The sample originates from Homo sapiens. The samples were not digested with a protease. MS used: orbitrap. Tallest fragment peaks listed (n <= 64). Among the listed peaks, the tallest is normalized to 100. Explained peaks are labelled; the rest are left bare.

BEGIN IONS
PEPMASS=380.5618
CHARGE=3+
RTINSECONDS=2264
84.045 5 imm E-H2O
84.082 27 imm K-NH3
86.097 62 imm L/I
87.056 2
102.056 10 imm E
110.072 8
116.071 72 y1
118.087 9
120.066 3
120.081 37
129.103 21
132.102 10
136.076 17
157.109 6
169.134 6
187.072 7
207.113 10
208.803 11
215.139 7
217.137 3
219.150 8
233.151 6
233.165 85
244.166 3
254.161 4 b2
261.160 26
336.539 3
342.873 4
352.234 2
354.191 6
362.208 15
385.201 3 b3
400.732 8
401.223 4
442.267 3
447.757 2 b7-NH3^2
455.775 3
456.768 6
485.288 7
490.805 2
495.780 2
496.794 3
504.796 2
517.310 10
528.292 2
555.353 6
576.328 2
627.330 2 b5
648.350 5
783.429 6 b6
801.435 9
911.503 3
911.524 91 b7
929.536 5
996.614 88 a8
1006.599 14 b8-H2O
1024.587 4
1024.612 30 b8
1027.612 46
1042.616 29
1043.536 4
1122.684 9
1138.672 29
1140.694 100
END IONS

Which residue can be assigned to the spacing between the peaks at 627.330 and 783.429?
Taking the difference yields 156.099, in agreement with arginine (R), residue mass 156.101.

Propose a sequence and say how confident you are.
- RPMIERKIP [almost certain]

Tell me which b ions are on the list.
b2, b3, b5, b6, b7 and b8.

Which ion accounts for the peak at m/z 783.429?
The ion at m/z 783.429 is b6, corresponding to the first 6 residues (RPMIER), charge 1+.

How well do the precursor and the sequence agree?
The deviation from the calculated m/z of 380.5621 is -0.8 ppm.

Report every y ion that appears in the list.
y1.